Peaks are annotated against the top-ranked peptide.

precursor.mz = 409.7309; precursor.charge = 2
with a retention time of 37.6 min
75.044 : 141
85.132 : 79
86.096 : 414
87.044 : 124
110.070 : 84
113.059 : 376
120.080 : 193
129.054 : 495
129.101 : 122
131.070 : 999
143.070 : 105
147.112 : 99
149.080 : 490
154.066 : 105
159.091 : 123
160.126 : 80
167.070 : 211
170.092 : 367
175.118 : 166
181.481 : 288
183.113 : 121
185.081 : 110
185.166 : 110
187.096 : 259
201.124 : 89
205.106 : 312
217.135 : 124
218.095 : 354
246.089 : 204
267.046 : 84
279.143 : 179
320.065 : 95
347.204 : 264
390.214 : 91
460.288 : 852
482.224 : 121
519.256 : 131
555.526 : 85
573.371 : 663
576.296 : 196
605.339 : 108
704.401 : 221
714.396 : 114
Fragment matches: 460.288 = y4 | 573.371 = y5 | 86.096 = Imm-L/I | 218.095 = a2 | 347.204 = y3 | 704.401 = y6 | 246.089 = b2 | 175.118 = y1
Assignment: NMILATR 98%
Modified residues: none; Precursor error: -0.9 ppm; Explained intensity: 32%; Bond coverage: 5 of 6; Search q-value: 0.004; Protein match: Annexin A7 (ANXA7, P20073); Residues: 365-371; Taxon: Homo sapiens; Measured neutral mass: 817.447 Da; Order taken from the database: A5-T6

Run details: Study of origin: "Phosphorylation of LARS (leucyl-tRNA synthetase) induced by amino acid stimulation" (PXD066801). Species of origin: Homo sapiens. Sample conditions: strain: HEK293T; material: cells; genotype: overexpression of FLAG-tagged LARS; extract: anti-FLAG affinity purification, in-gel digest of LARS band. For digestion, trypsin was used. Acquired on Orbitrap Eclipse.